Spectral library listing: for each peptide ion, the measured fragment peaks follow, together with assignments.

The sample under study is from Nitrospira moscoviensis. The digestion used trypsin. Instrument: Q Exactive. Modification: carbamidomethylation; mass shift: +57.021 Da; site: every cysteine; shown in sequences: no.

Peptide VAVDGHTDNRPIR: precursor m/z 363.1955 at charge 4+
109.066: 3
110.072: 75 immonium H
112.088: 8 immonium R-NH3
115.087: 4
116.071: 7
120.081: 8
122.097: 7
123.081: 12
129.102: 9
130.087: 4
136.076: 10
138.066: 8
143.118: 100 a2
147.114: 4
158.093: 7 y1-NH3
162.129: 4
166.061: 44
167.093: 7 internal-GH-CO
168.102: 17
169.098: 4
171.113: 22 b2
175.119: 45 y1
178.062: 4
183.103: 5
187.109: 5 internal-VD-CO
195.089: 15 internal-GH
215.105: 4 internal-VD
223.156: 6
242.118: 21
251.047: 56
251.150: 10
259.140: 7
279.146: 10
290.006: 3
292.104: 6
296.139: 3 internal-GHT
310.115: 12 internal-DGH
319.693: 4 y5-NH3 2+
328.204: 66 y5 2+
345.183: 4
346.177: 4
348.711: 6
350.186: 3
353.703: 14
354.142: 4 internal-HTD
368.232: 4 y3-NH3
375.235: 8
385.257: 20 y3
393.153: 3
411.164: 6 internal-DGHT
436.242: 18 y7 2+
446.273: 37
504.770: 5 y8 2+
508.181: 3
526.189: 8
533.282: 41 y9 2+
559.356: 19
581.789: 4 b11 2+
582.288: 8 y10-NH3 2+
590.796: 29 y10 2+
638.378: 5 y5-NH3
655.401: 9 y5
753.402: 4 y6-NH3
854.448: 8 y7-NH3
Match confidence: 99%

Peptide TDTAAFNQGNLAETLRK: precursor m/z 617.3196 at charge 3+
129.066: 36
129.103: 36 y1-H2O
130.087: 13 y1-NH3
132.077: 12
136.076: 24
143.118: 9
145.098: 43 internal-TA-CO
147.113: 16 y1
155.081: 11 internal-TA-H2O
157.134: 9
171.077: 61
173.056: 8
173.093: 43 internal-TA
173.129: 8
175.119: 19
189.087: 58 a2
191.118: 23 internal-AF-CO
199.071: 15 b2-H2O
201.124: 9
217.082: 100 b2
219.114: 14 internal-AF
219.151: 9
226.083: 10
226.119: 15 internal-TAA-H2O
228.135: 9 internal-NL
243.110: 18 internal-NQ
244.130: 23 internal-TAA
262.119: 19 internal-FN
270.109: 20 internal-DTA-H2O
282.110: 7
283.105: 8
288.118: 10 internal-DTA
299.136: 14
300.119: 42 b3-H2O
303.215: 13 y2
318.130: 24 b3
343.162: 11
371.157: 16 b4-H2O
389.252: 8
390.178: 7 internal-FNQ
416.299: 11 y3
442.194: 9 b5-H2O
517.347: 36 y4
518.360: 9
556.814: 12
589.338: 12
605.323: 8
622.343: 11 y11 2+
646.391: 44 y5
695.877: 10 y12 2+
717.427: 69 y6
731.394: 14 y13 2+
755.417: 7
830.512: 29 y7
873.487: 9
899.512: 7
944.553: 17 y8
984.555: 11 y9-NH3
986.545: 11
1001.576: 66 y9
1112.611: 9 y10-NH3
1129.633: 23 y10
1226.659: 8 y11-NH3
1243.681: 22 y11
Match confidence: 99%